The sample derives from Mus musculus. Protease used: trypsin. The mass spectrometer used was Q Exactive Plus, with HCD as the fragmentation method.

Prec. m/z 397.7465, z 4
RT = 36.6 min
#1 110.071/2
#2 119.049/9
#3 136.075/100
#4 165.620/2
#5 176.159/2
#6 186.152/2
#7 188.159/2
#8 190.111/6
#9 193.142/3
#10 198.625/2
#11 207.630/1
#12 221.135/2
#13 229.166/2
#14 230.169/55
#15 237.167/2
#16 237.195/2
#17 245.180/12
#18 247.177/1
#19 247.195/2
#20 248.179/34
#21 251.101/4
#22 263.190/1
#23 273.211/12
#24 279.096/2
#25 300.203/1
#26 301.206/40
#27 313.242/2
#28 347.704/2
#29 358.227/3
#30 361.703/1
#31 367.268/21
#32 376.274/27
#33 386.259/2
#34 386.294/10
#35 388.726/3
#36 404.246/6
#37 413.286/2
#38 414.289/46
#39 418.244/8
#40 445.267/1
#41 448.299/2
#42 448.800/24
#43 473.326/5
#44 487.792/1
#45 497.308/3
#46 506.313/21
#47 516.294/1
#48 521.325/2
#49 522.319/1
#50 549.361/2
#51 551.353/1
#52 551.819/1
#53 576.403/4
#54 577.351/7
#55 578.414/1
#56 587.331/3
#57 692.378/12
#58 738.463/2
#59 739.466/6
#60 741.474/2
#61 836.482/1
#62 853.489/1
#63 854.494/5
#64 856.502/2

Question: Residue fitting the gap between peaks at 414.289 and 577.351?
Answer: The match is tyrosine (Y): gap 163.062, residue mass 163.063.

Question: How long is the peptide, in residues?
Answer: It contains 7 residues.

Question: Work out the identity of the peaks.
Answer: {"376.274": "y1", "367.268": "y2(2+)", "245.180": "y2(3+)", "448.800": "y3(2+)", "506.313": "y4(2+)", "301.206": "b1", "414.289": "b2", "577.351": "b3", "692.378": "b4", "497.308": "y4-H2O(2+)", "273.211": "a1", "386.294": "a2", "549.361": "a3", "251.101": "int YD-CO", "279.096": "int YD", "521.325": "int YK(tmt)", "136.075": "imm(Y)", "230.169": "intact tag"}

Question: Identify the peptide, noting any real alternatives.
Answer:
#1 (tmt)-ALYDYK(tmt)K(tmt) 99%